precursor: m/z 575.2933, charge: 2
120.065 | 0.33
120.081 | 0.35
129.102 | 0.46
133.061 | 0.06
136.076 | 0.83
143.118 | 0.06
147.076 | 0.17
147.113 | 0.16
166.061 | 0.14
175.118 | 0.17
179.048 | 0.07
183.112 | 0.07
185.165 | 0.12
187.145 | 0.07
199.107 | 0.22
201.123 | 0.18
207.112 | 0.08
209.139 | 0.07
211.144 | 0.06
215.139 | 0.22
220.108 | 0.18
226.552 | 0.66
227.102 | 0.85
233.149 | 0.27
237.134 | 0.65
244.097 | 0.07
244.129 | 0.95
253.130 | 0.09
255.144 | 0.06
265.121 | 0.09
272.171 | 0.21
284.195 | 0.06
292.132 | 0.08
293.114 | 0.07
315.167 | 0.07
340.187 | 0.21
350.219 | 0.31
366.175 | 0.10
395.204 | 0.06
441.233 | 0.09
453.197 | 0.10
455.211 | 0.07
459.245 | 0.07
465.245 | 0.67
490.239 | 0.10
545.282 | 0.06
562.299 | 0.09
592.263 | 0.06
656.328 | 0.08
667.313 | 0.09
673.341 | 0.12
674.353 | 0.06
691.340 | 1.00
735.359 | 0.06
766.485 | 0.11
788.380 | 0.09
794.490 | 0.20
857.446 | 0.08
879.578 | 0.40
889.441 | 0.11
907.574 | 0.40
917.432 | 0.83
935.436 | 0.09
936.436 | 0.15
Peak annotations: {"y1 +T": 120.065, "y2 +L": 233.149, "y4 +PE": 459.245, "b2 +VH": 237.134, "b3 +I": 350.219, "b4 +D": 465.245, "b5 +P": 562.299, "b6 +E": 691.340, "b8 +PE": 917.432, "y2-H2O": 215.139, "y4-H2O": 441.233, "a2": 209.139, "a8": 889.441, "internal PEL": 340.187, "internal HID": 366.175, "internal PEPE": 453.197, "internal IDPE": 455.211}
Best match: VHIDPEPELT - firm, 99%
Chemical formula: C51H80N12O18
Monoisotopic mass: 1148.5714 Da
Intensity explained: 37%
Cleavages seen: 7 of 9
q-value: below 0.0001
Peptide ends: one end was not made by the enzyme
Stretches of unproven order: V1-H2, P7-E8

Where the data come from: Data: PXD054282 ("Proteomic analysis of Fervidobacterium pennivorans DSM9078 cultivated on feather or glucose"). The sample originates from Fervidobacterium pennivorans DSM 9078. Recorded for this sample: strain: DSM 9078; genome: CP003260. Proteins were subjected to digestion with trypsin. MS/MS acquired on Orbitrap Exploris 480.